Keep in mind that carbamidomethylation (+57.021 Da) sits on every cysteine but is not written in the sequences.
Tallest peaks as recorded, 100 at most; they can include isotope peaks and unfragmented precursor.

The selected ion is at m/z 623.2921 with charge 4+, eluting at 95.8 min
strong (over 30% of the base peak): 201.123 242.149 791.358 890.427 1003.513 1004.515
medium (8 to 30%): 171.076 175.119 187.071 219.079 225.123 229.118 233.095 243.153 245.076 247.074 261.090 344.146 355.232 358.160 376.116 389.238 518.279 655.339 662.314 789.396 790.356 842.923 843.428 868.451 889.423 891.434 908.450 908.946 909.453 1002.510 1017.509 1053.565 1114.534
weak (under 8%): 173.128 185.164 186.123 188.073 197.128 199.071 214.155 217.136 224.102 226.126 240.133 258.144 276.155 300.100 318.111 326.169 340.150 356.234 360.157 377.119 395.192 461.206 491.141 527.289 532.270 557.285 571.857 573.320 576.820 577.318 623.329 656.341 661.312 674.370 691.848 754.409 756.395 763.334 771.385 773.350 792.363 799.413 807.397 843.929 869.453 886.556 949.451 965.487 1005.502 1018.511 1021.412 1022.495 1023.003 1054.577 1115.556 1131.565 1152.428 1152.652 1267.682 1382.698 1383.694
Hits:
* ADMEDLMSSKDDVGKNVHELEK	99%
Modifications: none | Molecular formula: C102H168N28O40S2 | Calculated mass: 2489.1414 Da | Precursor mass error: -0.8 ppm | Explained intensity: 24% | Bonds covered: 16 of 21 | Protein match: Myosin-10 (Myh10, Q61879) | Residues: 1511-1532 | Taxon: Mus musculus | Precursor neutral mass: 2489.139 Da | Order not fixed by the main ion series: A1-D2, D5-L6, S9-K10, G14-K15, E21-K22
What each peak is: 187.071 = b2, 188.073 = b2 13C, 258.144 = y2-H2O, 276.155 = y2, 300.100 = b3-H2O, 318.111 = b3, 389.238 = y3, 518.279 = y4, 527.289 = y9^2, 576.820 = y10^2, 577.318 = y10^2 13C, 655.339 = y5, 656.341 = y5 13C, 691.848 = y12^2, 754.409 = y6, 799.413 = y14^2, 842.923 = y15^2, 843.428 = y15^2 13C, 843.929 = y15^2 13C2, 868.451 = y7, 869.453 = y7 13C, 908.450 = y16^2, 908.946 = y16^2 13C, 909.453 = y16^2 13C2, 1022.495 = y18^2, 1023.003 = y18^2 13C, 1053.565 = y9, 1054.577 = y9 13C, 1152.652 = y10, 1267.682 = y11, 1382.698 = y12, 1383.694 = y12 13C
Looks chimeric with: IQLVEEELDR [z=2] - 175.119 = y1, 242.149 = b2, 355.232 = b3, 532.270 = y4, 661.312 = y5, 790.356 = y6, 889.423 = y7, 1002.510 = y8

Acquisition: The sample derives from Mus musculus. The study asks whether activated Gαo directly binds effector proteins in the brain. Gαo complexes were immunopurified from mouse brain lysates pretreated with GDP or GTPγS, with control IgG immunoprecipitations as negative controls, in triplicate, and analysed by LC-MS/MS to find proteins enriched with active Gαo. Recorded for this sample: material: whole brain lysate immunoprecipitate; treatment: anti-Gαo IP, GTPγS; dose: 100 µM nucleotide; extract: gel plug in-gel tryptic digest. Digestion of the proteins employed trypsin. Data were collected on Q Exactive Plus.